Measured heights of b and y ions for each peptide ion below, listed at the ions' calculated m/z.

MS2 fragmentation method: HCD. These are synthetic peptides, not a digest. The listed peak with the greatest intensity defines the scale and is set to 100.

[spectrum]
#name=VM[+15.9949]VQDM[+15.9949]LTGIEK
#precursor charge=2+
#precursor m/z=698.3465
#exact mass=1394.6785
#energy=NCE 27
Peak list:
247.11  100 = b2
1149.58  75 = y10
1050.51  41 = y9
922.46  35 = y8
346.18  26 = b3
446.26  20 = y4
648.81  20 = y11(2+)
276.16  19 = y2
547.31  16 = y5
575.29  12 = y10(2+)
807.43  12 = y7
147.11  8 = y1
660.39  8 = y6
474.24  7 = b4
525.76  4 = y9(2+)
589.27  4 = b5
389.24  3 = y3
1120.54  3 = b10
736.30  2 = b6
849.38  2 = b7
950.43  2 = b8
1007.45  2 = b9
1296.62  2 = y11
1249.58  1 = b11

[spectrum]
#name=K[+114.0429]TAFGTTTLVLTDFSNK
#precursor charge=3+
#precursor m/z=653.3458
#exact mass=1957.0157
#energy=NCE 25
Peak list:
824.41  100 = y7
711.33  82 = y6
923.48  73 = y8
1035.55  29 = b9
610.28  28 = y5
922.46  28 = b8
1036.57  27 = y9
518.28  21 = b9(2+)
567.81  19 = b10(2+)
495.26  16 = y4
518.79  13 = y9(2+)
1134.62  13 = b10
461.74  10 = b8(2+)
720.37  9 = b6
348.19  8 = y3
462.25  8 = y8(2+)
821.42  8 = b7
261.16  7 = y2
412.71  6 = y7(2+)
906.46  6 = b16(2+)
562.30  4 = b4
624.35  4 = b11(2+)
344.19  3 = b2
619.32  3 = b5
674.88  3 = b12(2+)
1137.61  3 = y10
147.11  2 = y1
411.21  2 = b7(2+)
415.23  2 = b3
732.39  2 = b13(2+)
356.17  1 = y6(2+)
569.31  1 = y10(2+)

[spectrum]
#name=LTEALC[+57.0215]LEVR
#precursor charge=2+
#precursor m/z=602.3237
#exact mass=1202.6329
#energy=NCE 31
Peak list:
989.51  100 = y8
676.34  87 = y5
860.47  80 = y7
789.43  63 = y6
215.14  31 = b2
1090.56  29 = y9
516.31  26 = y4
274.19  23 = y2
415.22  18 = b4
403.23  15 = y3
175.12  12 = y1
344.18  10 = b3
395.22  6 = y6(2+)
338.68  4 = y5(2+)
545.78  3 = y9(2+)
528.30  1 = b5